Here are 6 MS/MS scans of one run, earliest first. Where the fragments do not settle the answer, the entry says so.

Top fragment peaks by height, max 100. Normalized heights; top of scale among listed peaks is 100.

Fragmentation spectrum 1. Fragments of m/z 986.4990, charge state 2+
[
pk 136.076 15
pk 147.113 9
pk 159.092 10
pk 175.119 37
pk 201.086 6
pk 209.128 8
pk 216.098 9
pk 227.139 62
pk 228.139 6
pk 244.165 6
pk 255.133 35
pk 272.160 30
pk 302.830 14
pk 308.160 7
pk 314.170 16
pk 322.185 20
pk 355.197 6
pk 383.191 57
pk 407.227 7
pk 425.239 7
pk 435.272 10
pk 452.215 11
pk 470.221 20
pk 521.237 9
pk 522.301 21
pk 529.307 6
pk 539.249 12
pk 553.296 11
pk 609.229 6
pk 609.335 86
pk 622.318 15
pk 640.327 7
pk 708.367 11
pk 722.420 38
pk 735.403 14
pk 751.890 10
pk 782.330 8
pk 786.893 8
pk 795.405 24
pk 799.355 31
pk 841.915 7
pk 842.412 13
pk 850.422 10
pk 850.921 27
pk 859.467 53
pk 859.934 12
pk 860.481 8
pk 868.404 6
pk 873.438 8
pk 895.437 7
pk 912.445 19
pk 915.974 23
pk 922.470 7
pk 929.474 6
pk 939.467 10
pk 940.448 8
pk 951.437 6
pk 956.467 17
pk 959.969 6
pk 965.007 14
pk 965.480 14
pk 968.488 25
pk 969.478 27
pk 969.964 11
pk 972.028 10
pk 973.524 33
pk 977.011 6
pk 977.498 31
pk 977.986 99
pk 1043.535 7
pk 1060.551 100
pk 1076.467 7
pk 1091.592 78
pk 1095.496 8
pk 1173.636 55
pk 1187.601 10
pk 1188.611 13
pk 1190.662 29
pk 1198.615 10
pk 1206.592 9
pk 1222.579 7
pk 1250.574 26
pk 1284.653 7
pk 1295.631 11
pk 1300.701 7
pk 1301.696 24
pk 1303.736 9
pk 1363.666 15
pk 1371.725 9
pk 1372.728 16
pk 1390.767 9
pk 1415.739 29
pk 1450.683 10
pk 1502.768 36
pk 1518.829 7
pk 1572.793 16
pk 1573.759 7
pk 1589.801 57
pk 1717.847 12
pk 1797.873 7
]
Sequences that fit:
1. [+26.0157]-DLQSSNQLSNHISSLFR - 0.85
2. something else - 0.15
Backbone bonds with an ion: 16 of 16; Order not fixed by the main ion series: none
Fragment assignments: 175.119 = y(1); 216.098 = internal QS; 227.139 = a(2); 255.133 = b(2); 322.185 = y(2); 355.197 = a(3); 383.191 = b(3); 435.272 = y(3); 452.215 = b(4)-H2O; 470.221 = b(4); 522.301 = y(4); 539.249 = b(5)-H2O; 609.335 = y(5); 708.367 = y(12)++; 722.420 = y(6); 751.890 = y(13)++; 782.330 = b(7)-NH3; 786.893 = y(14)-NH3++; 795.405 = y(14)++; 799.355 = b(7); 850.422 = y(15)-H2O++; 850.921 = y(15)-NH3++; 859.467 = y(7); 912.445 = b(8); 915.974 = y(16)++; 973.524 = y(8); 977.498 = prec-H2O++; 977.986 = prec-NH3++; 1043.535 = y(9)-NH3; 1060.551 = y(9); 1095.496 = b(10)-H2O; 1173.636 = y(10); 1222.579 = a(11); 1250.574 = b(11); 1284.653 = y(11)-NH3; 1301.696 = y(11); 1363.666 = b(12); 1415.739 = y(12); 1450.683 = b(13); 1502.768 = y(13); 1572.793 = y(14)-NH3; 1589.801 = y(14); 1717.847 = y(15); 1797.873 = b(16)

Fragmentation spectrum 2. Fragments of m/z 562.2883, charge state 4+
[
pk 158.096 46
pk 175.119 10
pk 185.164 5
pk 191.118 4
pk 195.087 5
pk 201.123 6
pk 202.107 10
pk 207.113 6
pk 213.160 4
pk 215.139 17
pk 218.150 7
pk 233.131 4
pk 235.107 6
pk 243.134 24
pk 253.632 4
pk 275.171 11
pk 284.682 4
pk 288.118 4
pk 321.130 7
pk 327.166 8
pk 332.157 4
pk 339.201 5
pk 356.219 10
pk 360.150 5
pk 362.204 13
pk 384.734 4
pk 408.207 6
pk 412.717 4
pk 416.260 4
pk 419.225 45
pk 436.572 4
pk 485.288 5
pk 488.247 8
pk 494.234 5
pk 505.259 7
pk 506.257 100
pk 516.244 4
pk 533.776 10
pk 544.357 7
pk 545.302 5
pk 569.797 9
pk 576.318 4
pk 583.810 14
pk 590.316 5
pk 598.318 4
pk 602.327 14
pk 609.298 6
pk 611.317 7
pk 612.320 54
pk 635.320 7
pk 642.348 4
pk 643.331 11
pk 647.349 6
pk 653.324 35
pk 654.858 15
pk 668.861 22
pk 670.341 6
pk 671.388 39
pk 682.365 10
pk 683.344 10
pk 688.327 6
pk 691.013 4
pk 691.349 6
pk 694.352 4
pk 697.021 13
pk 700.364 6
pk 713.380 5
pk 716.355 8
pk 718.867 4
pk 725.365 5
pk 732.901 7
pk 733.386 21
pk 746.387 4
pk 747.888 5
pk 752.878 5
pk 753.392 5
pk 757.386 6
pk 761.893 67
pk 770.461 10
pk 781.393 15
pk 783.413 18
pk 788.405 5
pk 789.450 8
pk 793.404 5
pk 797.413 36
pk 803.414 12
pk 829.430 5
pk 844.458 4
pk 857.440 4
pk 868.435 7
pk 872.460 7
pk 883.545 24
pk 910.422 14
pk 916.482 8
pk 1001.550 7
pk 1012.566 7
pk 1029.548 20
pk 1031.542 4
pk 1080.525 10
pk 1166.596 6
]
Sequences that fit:
1. [+26.0157]-WRYPSLSLHGIEGAFSGSGAK - 0.65
2. something else - 0.35
Fragment assignments: 195.087 = internal HG; 201.123 = y(2)-NH3; 207.113 = internal FS-CO; 215.139 = internal IE-CO; 218.150 = y(2); 235.107 = internal FS; 243.134 = internal IE; 253.632 = y(6)++; 275.171 = y(3); 327.166 = y(7)++; 362.204 = y(4); 419.225 = y(5); 488.247 = y(6)-H2O; 506.257 = y(6); 583.810 = b(9)++; 609.298 = y(13)++; 612.320 = b(10)++; 635.320 = y(7)-H2O; 653.324 = y(7); 668.861 = b(11)++; 716.355 = b(5); 733.386 = b(12)++; 757.386 = y(16)-NH3++; 761.893 = b(13)++; 788.405 = b(14)-H2O++; 797.413 = b(14)++; 829.430 = b(6); 910.422 = y(10); 1001.550 = a(8); 1029.548 = b(8); 1080.525 = y(12)

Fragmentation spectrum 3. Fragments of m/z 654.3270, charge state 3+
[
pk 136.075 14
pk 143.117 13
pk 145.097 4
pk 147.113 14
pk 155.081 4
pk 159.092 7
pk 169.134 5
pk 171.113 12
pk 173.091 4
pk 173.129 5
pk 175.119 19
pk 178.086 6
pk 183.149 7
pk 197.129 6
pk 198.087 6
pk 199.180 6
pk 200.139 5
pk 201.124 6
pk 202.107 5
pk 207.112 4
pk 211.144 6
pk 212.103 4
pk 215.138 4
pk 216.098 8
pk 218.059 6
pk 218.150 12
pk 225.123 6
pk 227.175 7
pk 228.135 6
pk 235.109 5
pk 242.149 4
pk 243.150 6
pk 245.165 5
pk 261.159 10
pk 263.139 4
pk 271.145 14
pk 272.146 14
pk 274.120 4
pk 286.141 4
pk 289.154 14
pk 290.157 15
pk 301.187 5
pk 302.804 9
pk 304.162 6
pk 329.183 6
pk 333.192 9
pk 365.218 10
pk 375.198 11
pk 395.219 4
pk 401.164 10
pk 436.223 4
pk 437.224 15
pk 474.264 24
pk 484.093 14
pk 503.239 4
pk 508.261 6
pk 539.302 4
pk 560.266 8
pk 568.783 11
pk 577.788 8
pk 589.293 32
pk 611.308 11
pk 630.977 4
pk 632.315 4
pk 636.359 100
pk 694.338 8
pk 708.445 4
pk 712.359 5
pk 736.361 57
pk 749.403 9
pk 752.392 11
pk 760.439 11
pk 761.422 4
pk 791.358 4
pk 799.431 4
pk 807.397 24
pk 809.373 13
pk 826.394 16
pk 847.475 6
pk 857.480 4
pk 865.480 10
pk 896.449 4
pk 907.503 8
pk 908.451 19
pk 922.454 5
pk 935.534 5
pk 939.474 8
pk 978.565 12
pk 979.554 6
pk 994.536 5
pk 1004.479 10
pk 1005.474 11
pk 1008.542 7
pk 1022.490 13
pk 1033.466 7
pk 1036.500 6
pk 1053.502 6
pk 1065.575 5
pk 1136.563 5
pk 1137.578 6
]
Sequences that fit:
1. [+42.0106]-KDDPLTNLNTAFDVAER - 0.90
Backbone bonds with an ion: 15 of 16; Species: Mus musculus; Order not fixed by the main ion series: P4-L5
Fragment assignments: 143.117 = a(1); 171.113 = b(1); 175.119 = y(1); 286.141 = b(2); 304.162 = y(2); 329.183 = internal LTN; 375.198 = y(3); 401.164 = b(3); 474.264 = y(4); 503.239 = y(9)-NH3++; 568.783 = b(10)-H2O++; 577.788 = b(10)++; 589.293 = y(5); 611.308 = b(5); 694.338 = b(6)-H2O; 712.359 = b(6); 736.361 = y(6); 807.397 = y(7); 809.373 = b(7)-NH3; 826.394 = b(7); 908.451 = y(8); 922.454 = b(8)-NH3; 939.474 = b(8); 1004.479 = y(9)-H2O; 1005.474 = y(9)-NH3; 1022.490 = y(9); 1036.500 = b(9)-NH3; 1136.563 = b(10)-H2O

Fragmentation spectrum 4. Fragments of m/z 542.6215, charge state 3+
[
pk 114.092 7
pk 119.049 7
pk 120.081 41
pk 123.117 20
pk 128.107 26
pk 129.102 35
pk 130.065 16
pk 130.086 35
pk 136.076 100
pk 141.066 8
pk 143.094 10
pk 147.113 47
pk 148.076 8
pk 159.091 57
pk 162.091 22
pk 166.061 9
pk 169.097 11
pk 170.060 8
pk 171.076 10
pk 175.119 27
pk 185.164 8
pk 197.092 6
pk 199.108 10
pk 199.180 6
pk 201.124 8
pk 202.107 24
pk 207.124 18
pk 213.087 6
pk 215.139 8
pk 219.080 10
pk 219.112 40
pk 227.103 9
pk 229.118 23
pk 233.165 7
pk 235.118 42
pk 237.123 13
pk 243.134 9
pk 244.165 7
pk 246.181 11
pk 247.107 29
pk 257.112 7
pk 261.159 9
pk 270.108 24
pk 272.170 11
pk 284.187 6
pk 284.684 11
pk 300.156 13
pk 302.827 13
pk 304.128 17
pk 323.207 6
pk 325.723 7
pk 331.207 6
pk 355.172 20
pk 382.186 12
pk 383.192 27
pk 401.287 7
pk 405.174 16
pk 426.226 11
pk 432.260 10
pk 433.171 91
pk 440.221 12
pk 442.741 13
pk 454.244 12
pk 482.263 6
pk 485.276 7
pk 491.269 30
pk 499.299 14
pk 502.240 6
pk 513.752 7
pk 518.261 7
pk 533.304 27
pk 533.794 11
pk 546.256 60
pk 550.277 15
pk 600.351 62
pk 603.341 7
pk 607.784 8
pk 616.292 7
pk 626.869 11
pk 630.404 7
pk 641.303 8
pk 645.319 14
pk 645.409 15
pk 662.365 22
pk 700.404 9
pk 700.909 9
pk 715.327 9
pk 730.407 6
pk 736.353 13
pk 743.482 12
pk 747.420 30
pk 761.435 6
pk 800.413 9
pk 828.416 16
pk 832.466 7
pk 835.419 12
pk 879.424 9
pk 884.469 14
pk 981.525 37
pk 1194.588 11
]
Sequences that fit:
1. [+26.0157]-YGGELVPHFPAWVK - 0.90
Backbone bonds with an ion: 11 of 13; Species: Mus musculus; Order not fixed by the main ion series: Y1-G2, P10-A11
Fragment assignments: 120.081 = F immonium; 129.102 = y(1)-H2O; 130.086 = y(1)-NH3; 136.076 = Y immonium; 147.113 = y(1); 159.091 = W immonium; 162.091 = a(1); 169.097 = internal PA; 207.124 = internal PH-CO; 215.139 = internal EL-CO; 219.112 = a(2); 235.118 = internal PH; 243.134 = internal EL; 246.181 = y(2); 247.107 = b(2); 300.156 = internal GEL; 304.128 = b(3); 382.186 = internal PHF; 405.174 = a(4); 432.260 = y(3); 433.171 = b(4); 440.221 = b(8)++; 442.741 = y(7)++; 454.244 = internal PAWV; 491.269 = y(8)++; 502.240 = internal FPAW; 513.752 = b(9)++; 518.261 = a(5); 546.256 = b(5); 550.277 = internal PHFPA; 600.351 = y(5); 645.319 = b(6); 736.353 = internal PHFPAW; 747.420 = y(6); 879.424 = b(8); 884.469 = y(7); 981.525 = y(8); 1194.588 = b(11)

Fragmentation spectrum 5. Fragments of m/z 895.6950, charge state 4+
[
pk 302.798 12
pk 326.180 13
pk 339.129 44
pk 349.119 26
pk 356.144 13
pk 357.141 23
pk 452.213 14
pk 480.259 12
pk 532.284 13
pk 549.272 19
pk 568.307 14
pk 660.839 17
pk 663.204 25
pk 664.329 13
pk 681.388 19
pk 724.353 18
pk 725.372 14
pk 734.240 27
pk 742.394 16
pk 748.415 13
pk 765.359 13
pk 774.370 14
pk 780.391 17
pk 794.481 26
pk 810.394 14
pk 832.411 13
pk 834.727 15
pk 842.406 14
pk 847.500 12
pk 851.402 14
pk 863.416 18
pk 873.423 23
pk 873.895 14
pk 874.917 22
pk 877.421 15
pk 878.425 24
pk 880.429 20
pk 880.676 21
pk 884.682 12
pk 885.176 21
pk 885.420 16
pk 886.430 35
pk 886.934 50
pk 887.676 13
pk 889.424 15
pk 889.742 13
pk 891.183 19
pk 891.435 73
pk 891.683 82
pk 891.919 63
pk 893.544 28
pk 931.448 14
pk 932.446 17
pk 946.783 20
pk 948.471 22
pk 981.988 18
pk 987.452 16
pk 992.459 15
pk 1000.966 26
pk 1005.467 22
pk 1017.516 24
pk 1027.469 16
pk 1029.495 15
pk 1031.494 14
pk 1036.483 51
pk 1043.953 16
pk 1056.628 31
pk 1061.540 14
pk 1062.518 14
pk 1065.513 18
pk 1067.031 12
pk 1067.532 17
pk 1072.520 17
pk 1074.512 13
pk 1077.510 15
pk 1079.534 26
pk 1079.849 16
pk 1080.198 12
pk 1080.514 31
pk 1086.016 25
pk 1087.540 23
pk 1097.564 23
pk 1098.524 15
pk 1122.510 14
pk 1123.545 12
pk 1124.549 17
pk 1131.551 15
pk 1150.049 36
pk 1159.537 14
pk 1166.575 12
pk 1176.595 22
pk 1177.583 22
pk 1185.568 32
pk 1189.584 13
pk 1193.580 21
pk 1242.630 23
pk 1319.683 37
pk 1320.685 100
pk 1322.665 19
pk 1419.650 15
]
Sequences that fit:
1. QSKPVTTPEEIAQVATISANGDKDIGNIISDAMK + a potassium ion in place of a proton (+37.956 Da) (site open) - 0.40
2. something else - 0.60
Fragment assignments: 326.180 = b(3)-H2O; 356.144 = internal PEE; 549.272 = b(10)++; 664.329 = y(6); 724.353 = y(21)+++; 725.372 = b(7)-NH3; 742.394 = b(7); 832.411 = b(16)-NH3++; 891.183 = prec-H2O++++; 891.435 = prec-NH3++++; 891.683 = prec-NH3++++ 13C; 931.448 = y(9)-NH3; 946.783 = y(27)+++; 948.471 = y(9); 992.459 = y(19)-NH3++; 1000.966 = y(19)++; 1027.469 = y(20)-H2O++; 1036.483 = y(20)++; 1077.510 = y(21)-NH3++; 1079.534 = y(31)+++; 1080.514 = b(10)-NH3; 1086.016 = y(21)++; 1150.049 = y(22)++; 1176.595 = y(11); 1185.568 = y(23)++; 1193.580 = b(23)-H2O++

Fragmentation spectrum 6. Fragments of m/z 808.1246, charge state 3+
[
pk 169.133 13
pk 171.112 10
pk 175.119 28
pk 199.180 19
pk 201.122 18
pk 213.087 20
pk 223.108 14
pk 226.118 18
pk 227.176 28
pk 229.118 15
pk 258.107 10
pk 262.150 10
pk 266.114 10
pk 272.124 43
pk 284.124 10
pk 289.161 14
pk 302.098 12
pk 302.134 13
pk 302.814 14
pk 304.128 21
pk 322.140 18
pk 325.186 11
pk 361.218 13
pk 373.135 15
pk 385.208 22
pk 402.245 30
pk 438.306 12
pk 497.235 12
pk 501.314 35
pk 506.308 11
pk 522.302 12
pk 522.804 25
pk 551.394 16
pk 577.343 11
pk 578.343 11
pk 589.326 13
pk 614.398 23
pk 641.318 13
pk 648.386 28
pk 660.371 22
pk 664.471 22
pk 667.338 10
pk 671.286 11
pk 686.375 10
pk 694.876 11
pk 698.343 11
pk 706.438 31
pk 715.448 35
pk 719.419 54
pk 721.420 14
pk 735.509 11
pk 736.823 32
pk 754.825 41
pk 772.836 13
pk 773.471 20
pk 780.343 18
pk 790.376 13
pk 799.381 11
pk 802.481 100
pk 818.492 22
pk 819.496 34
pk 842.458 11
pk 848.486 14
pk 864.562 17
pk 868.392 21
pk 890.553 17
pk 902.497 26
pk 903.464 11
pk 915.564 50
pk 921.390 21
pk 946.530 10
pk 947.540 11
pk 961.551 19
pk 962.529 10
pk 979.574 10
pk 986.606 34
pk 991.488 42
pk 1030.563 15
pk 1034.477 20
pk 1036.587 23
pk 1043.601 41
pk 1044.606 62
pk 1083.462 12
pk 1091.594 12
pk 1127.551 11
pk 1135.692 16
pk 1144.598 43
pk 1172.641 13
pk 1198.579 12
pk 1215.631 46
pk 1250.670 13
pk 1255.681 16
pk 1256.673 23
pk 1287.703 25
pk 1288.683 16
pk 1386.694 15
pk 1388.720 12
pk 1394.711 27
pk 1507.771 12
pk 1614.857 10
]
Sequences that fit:
1. KPLVIIAED[+57.0215]VDGEALSTLVLNR - 0.35
2. KPLVIIAEDVDGE[+57.0215]ALSTLVLNR - 0.15
3. KPLVIIAEDVD[+57.0215]GEALSTLVLNR - 0.15
4. something else - 0.35
Fragment assignments (first sequence): 175.119 = y(1); 258.107 = internal GEA; 272.124 = internal VDG; 289.161 = y(2); 302.098 = internal DGE; 373.135 = internal AED[+57.0215]; 402.245 = y(3); 438.306 = b(4); 501.314 = y(4); 551.394 = b(5); 614.398 = y(5); 664.471 = b(6); 715.448 = y(6); 735.509 = b(7); 802.481 = y(7); 864.562 = b(8); 915.564 = y(8); 986.606 = y(9); 1036.587 = b(9); 1135.692 = b(10); 1172.641 = y(11); 1287.703 = y(12); 1507.771 = b(14)

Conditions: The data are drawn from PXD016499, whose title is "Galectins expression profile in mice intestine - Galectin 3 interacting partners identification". The specimen is from Mus musculus. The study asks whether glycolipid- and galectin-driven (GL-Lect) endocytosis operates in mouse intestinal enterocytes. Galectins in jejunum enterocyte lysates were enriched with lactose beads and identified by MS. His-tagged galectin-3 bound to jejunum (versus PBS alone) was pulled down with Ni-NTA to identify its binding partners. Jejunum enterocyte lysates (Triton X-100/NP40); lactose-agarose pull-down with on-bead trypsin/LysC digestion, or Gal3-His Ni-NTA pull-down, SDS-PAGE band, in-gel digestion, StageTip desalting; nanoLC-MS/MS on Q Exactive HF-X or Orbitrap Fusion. The proteins underwent trypsin digestion. For these spectra the fragmentation method was HCD.